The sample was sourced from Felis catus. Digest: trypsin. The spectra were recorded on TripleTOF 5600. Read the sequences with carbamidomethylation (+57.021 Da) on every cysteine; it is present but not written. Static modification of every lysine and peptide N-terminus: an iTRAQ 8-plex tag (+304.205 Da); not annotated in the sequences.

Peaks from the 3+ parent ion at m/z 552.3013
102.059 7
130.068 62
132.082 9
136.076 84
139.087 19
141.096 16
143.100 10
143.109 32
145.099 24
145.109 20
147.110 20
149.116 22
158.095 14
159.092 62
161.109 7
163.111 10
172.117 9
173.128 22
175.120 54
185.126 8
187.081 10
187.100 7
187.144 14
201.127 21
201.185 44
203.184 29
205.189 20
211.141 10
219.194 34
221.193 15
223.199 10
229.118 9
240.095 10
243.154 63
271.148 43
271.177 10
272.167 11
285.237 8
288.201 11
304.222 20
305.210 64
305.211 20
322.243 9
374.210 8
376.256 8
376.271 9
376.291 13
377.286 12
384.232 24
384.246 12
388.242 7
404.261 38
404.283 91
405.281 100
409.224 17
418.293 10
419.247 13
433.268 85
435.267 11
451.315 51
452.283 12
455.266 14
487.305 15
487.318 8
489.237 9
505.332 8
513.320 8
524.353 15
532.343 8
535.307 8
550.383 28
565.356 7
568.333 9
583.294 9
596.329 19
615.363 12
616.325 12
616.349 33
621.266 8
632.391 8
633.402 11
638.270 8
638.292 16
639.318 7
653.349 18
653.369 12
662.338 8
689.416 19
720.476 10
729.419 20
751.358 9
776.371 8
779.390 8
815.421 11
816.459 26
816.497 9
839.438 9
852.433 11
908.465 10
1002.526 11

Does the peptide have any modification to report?
No, none to report.

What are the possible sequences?
  QYGWSLEQALR (confidence 90%)

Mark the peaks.
  136.08 imm Y
  158.10 y1-NH3
  159.09 imm W
  175.12 y1
  271.18 y2-NH3
  288.20 y2
  305.21 cleaved tag
  405.28 a1
  433.27 b1
  487.31 y4
  568.33 a2
  596.33 b2
  616.35 y5
  653.35 b3
  729.42 y6
  816.46 y7
  839.44 b4
  908.47 b5-H2O
  1002.53 y8